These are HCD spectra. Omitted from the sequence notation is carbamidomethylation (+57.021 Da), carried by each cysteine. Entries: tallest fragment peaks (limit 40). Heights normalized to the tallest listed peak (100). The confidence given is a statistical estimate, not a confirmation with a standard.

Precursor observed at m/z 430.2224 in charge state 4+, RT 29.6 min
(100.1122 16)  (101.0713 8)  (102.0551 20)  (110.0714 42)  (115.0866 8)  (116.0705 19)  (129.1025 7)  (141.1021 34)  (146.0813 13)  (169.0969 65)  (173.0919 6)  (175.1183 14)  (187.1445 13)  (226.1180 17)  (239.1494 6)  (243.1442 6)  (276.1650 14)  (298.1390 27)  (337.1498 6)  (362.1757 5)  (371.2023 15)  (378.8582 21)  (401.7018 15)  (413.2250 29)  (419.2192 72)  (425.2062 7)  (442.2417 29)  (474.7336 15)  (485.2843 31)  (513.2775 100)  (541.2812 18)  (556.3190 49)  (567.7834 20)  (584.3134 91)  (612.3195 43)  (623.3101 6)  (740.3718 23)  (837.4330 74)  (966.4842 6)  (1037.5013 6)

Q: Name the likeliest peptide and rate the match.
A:
1. VRDAAAPAEPQAQHTR 99%

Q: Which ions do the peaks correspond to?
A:
m/z 175.12: y(1)
m/z 276.17: y(2)
m/z 413.23: y(3)
m/z 541.28: y(4)
m/z 612.32: y(5)
m/z 740.37: y(6)
m/z 837.43: y(7)
m/z 419.22: y(7) 2+
m/z 966.48: y(8)
m/z 1037.50: y(9)
m/z 567.78: y(10) 2+
m/z 378.86: y(10) 3+
m/z 371.20: b(3)
m/z 442.24: b(4)
m/z 513.28: b(5)
m/z 584.31: b(6)
m/z 362.18: y(6)-NH3 2+
m/z 474.73: y(8)-H2O 2+
m/z 239.15: b(2)-NH3
m/z 425.21: b(4)-NH3
m/z 485.28: a(5)
m/z 556.32: a(6)
m/z 141.10: internal AP-CO
m/z 169.10: internal AP
m/z 226.12: internal PQ
m/z 298.14: internal PAE
m/z 101.07: imm Q
m/z 102.06: imm E
m/z 110.07: imm H

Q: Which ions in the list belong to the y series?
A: y1, y2, y3, y4, y5, y6, y7, y8, y9 and y10.

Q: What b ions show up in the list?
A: b3, b4, b5 and b6.